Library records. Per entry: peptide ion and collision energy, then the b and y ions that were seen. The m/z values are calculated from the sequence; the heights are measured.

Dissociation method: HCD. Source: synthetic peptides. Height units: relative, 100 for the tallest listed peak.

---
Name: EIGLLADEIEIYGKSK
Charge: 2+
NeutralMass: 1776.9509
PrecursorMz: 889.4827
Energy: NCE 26
x: [147.113, 234.145, 243.134, 300.155, 362.240, 413.239, 419.261, 526.324, 582.325, 597.361, 626.825, 683.367, 695.409, 712.388, 739.909, 768.419, 824.451, 824.961, 841.430, 937.535, 954.514, 1066.578, 1083.557, 1181.605, 1196.641, 1252.642, 1359.704, 1365.726, 1478.810]
y: [2, 16, 8, 31, 2, 42, 22, 15, 30, 9, 5, 21, 15, 8, 10, 65, 25, 10, 10, 18, 8, 22, 7, 57, 5, 100, 2, 58, 2]
label: ["y1", "y2", "b2", "b3", "y3", "b4", "y4", "b5", "y5", "b6", "y11^2", "y12^2", "y6", "b7", "y13^2", "y14^2", "y7", "y15^2", "b8", "y8", "b9", "y9", "b10", "y10", "b11", "y11", "b12", "y12", "y13"]

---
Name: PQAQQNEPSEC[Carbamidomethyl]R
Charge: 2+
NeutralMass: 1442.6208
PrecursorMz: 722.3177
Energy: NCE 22
x: [226.119, 297.156, 335.150, 425.214, 648.277, 673.791, 796.358, 891.362, 1019.421, 1147.480, 1218.517]
y: [59, 14, 22, 28, 100, 18, 54, 27, 24, 21, 49]
label: ["b2", "b3", "y2", "b4", "y5", "y11^2", "b7", "y7", "y8", "y9", "y10"]

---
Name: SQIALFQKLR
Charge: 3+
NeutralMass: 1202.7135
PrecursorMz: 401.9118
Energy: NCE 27
x: [175.119, 208.653, 216.098, 272.682, 288.203, 329.182, 346.216, 400.219, 402.758, 416.298, 438.277, 494.819, 513.303, 544.357, 558.848, 691.425, 804.509, 875.546]
y: [12, 1, 72, 2, 14, 4, 40, 2, 62, 29, 100, 96, 1, 44, 2, 63, 29, 16]
label: ["y1", "y3^2", "b2", "y4^2", "y2", "b3", "y5^2", "b4", "y6^2", "y3", "y7^2", "y8^2", "b5", "y4", "y9^2", "y5", "y6", "y7"]

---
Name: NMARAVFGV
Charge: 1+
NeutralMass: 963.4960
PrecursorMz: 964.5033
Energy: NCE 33
x: [246.091, 317.128, 322.176, 473.229, 544.266, 719.420, 790.403, 847.424]
y: [74, 42, 19, 100, 33, 21, 22, 23]
label: ["b2", "b3", "y3", "b4", "b5", "y7", "b7", "b8"]

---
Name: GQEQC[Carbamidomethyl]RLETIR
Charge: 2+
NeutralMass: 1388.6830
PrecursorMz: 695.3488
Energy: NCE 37
x: [175.119, 186.087, 288.203, 315.130, 389.251, 394.243, 443.188, 474.258, 518.293, 538.287, 602.809, 603.219, 631.377, 666.838, 759.320, 872.404, 947.509, 1001.447, 1102.495, 1215.579]
y: [100, 58, 13, 16, 44, 4, 4, 5, 23, 28, 5, 2, 28, 2, 14, 5, 2, 29, 19, 8]
label: ["y1", "b2", "y2", "b3", "y3", "y6^2", "b4", "y7^2", "y4", "y8^2", "y9^2", "b5", "y5", "y10^2", "b6", "b7", "y7", "b8", "b9", "b10"]

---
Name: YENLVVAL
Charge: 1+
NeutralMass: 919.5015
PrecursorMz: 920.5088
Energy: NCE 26
x: [203.139, 293.113, 302.207, 401.276, 407.156, 520.240, 619.309, 718.377, 789.414]
y: [2, 15, 3, 3, 60, 89, 100, 46, 23]
label: ["y2", "b2", "y3", "y4", "b3", "b4", "b5", "b6", "b7"]

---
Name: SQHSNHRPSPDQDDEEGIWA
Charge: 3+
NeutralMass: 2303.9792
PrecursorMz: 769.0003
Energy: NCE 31
x: [216.098, 276.134, 353.157, 440.189, 554.232, 622.282, 686.311, 691.291, 743.825, 801.338, 847.392, 865.859, 930.381, 958.891, 1015.433, 1243.556, 1916.775]
y: [4, 41, 6, 4, 2, 6, 4, 5, 12, 32, 12, 17, 14, 100, 30, 8, 2]
label: ["b2", "y2", "b3", "b4", "b5", "b11^2", "b12^2", "b6", "b13^2", "b14^2", "b7", "b15^2", "b16^2", "b17^2", "b18^2", "b11", "b17"]

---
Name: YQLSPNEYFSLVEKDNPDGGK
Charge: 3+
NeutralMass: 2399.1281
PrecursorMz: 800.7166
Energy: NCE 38
x: [147.113, 204.134, 261.156, 292.129, 294.143, 376.183, 405.213, 473.235, 492.245, 586.301, 587.278, 629.817, 702.305, 784.883, 830.400, 832.384, 849.922, 954.952, 959.443, 998.468, 1058.511, 1171.595, 1258.627, 1405.696, 1568.759]
y: [18, 5, 34, 100, 2, 8, 10, 48, 2, 4, 24, 3, 19, 3, 16, 3, 2, 3, 17, 3, 15, 8, 15, 10, 3]
label: ["y1", "y2", "y3", "b2", "y6^2", "y4", "b3", "y5", "b4", "y11^2", "y6", "y12^2", "y7", "y14^2", "y8", "b7", "b14^2", "y17^2", "y9", "y18^2", "y10", "y11", "y12", "y13", "y14"]

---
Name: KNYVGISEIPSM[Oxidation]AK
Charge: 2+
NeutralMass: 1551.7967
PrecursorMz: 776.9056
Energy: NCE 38
x: [147.113, 218.150, 243.145, 365.185, 406.208, 452.217, 505.277, 549.270, 562.298, 662.354, 675.382, 762.414, 791.397, 878.429, 891.457, 991.513, 1004.541, 1048.534, 1147.603, 1310.666]
y: [11, 14, 19, 12, 17, 7, 10, 100, 3, 12, 8, 4, 3, 13, 11, 3, 9, 11, 6, 2]
label: ["y1", "y2", "b2", "y3", "b3", "y4", "b4", "y5", "b5", "y6", "b6", "b7", "y7", "y8", "b8", "y9", "b9", "y10", "y11", "y12"]

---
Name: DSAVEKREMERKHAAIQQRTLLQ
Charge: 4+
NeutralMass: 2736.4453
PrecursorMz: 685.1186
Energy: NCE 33
x: [147.076, 203.066, 260.160, 274.103, 373.172, 502.214, 556.614, 580.293, 617.988, 630.393, 651.355, 660.674, 666.322, 703.388, 730.370, 746.087, 755.394, 758.452, 786.410, 789.101, 798.899, 822.124, 826.771, 834.418, 845.803, 846.487, 864.466, 869.936, 874.813, 886.510, 926.478, 990.508, 999.595, 1070.632]
y: [100, 17, 20, 7, 3, 1, 3, 11, 10, 6, 1, 5, 3, 3, 4, 12, 10, 14, 1, 31, 3, 19, 53, 3, 27, 25, 48, 9, 3, 15, 3, 1, 3, 2]
label: ["y1", "b2", "y2", "b3", "b4", "b5", "b14^3", "b15^3", "b16^3", "y5", "y16^3", "b17^3", "b11^2", "y17^3", "b12^2", "y18^3", "b19^3", "y6", "b7", "y19^3", "b13^2", "y20^3", "b21^3", "b14^2", "y21^3", "y14^2", "b22^3", "b15^2", "y22^3", "y7", "b16^2", "b17^2", "y8", "y9"]

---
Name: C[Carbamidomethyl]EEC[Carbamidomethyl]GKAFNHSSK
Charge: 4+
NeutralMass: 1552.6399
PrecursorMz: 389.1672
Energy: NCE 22
x: [147.113, 229.622, 234.145, 290.081, 321.177, 325.838, 360.177, 379.182, 395.696, 411.831, 419.123, 422.196, 440.841, 458.236, 459.743, 465.210, 469.852, 488.254, 568.269, 632.791, 790.384]
y: [7, 19, 8, 25, 57, 16, 9, 48, 28, 21, 9, 100, 7, 6, 7, 19, 21, 38, 22, 5, 4]
label: ["y1", "y4^2", "y2", "b2", "y3", "y9^3", "y6^2", "y10^3", "y7^2", "b10^3", "b3", "y11^3", "b11^3", "y4", "y8^2", "y12^3", "b12^3", "y9^2", "y10^2", "y11^2", "y7"]

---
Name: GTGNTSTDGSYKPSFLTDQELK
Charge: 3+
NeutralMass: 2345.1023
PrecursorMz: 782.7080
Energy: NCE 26
x: [147.113, 159.076, 216.098, 260.197, 330.141, 367.190, 389.239, 423.732, 431.188, 517.298, 518.221, 589.309, 619.268, 632.325, 653.356, 733.373, 734.888, 778.404, 806.914, 846.457, 864.428, 914.952, 958.468, 993.525, 1008.992, 1041.412, 1043.964, 1066.013, 1080.557, 1094.524, 1100.506, 1169.507, 1177.610, 1305.705, 1500.660]
y: [8, 36, 6, 13, 14, 1, 2, 1, 13, 14, 3, 31, 1, 7, 12, 19, 6, 6, 38, 13, 34, 57, 100, 6, 60, 2, 1, 15, 6, 52, 1, 2, 54, 3, 1]
label: ["y1", "b2", "b3", "y2", "b4", "y6^2", "y3", "y7^2", "b5", "y4", "b6", "y10^2", "b7", "y5", "y11^2", "y6", "y12^2", "y13^2", "y14^2", "y7", "y15^2", "y16^2", "y17^2", "y8", "y18^2", "b11", "b20^2", "y19^2", "y9", "y20^2", "b21^2", "b12", "y10", "y11", "b15"]

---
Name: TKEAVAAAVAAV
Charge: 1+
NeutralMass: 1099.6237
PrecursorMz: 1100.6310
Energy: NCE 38
x: [230.150, 359.193, 430.230, 529.298, 600.335, 671.372, 742.409]
y: [84, 76, 100, 49, 60, 56, 48]
label: ["b2", "b3", "b4", "b5", "b6", "b7", "b8"]